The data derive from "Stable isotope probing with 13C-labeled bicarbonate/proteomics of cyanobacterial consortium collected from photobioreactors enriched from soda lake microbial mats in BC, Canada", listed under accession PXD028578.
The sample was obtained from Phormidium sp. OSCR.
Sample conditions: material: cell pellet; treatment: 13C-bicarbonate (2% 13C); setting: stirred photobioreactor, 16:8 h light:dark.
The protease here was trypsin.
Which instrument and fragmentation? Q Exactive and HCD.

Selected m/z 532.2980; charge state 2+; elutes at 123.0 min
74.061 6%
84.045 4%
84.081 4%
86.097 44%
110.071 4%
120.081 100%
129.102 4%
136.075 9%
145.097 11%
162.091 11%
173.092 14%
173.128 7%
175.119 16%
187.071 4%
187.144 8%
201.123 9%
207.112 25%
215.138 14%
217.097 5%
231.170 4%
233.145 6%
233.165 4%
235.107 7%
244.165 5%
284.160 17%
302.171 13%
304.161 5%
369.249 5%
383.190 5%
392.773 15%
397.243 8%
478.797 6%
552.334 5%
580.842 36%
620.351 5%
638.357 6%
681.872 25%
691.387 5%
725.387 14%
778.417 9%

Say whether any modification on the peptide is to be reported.
No modification to report.

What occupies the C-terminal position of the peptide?
Arginine, i.e. R.

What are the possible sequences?
1. TALSAFANIR (99%)

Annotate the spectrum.
74.061 is a1 | 86.097 is L/I immonium | 120.081 is F immonium | 145.097 is a2 | 173.092 is b2 | 173.128 is internal LS-CO | 175.119 is y1 | 201.123 is internal LS | 620.351 is y5 | 691.387 is y6 | 778.417 is y7

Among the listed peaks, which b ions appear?
b2.

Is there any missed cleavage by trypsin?
No, none.

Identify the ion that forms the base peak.
The signal at m/z 120.081 corresponds to F immonium, namely the immonium ion of phenylalanine.

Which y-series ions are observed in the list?
y1, y5, y6 and y7.